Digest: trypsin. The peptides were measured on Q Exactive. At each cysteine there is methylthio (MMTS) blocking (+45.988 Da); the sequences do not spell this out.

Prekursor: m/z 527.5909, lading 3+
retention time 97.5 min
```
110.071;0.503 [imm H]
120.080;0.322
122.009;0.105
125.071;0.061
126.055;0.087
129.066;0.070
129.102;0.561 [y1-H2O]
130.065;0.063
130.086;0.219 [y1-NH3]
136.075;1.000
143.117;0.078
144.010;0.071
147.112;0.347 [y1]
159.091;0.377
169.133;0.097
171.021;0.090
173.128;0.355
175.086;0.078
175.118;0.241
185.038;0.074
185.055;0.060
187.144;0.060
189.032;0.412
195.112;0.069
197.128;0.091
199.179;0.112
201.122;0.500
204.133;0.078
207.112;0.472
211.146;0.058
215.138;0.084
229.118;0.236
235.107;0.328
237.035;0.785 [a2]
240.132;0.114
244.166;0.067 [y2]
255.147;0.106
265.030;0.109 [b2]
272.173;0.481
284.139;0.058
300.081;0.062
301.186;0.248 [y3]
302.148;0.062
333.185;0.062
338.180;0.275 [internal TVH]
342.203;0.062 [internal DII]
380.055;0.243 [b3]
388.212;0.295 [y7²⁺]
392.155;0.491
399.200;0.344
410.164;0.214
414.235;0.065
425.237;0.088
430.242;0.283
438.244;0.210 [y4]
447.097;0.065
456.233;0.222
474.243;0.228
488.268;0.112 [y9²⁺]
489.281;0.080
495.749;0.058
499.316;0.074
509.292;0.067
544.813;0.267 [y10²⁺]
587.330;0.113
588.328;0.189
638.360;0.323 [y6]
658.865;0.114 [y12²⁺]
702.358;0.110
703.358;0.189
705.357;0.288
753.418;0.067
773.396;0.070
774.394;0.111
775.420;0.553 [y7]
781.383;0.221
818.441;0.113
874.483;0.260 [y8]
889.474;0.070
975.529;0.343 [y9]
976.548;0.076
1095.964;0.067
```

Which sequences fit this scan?
1. DCDIITVHSLHGPK (prob. 99%)

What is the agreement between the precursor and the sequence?
The deviation from the calculated m/z of 527.5902 is +1.4 ppm.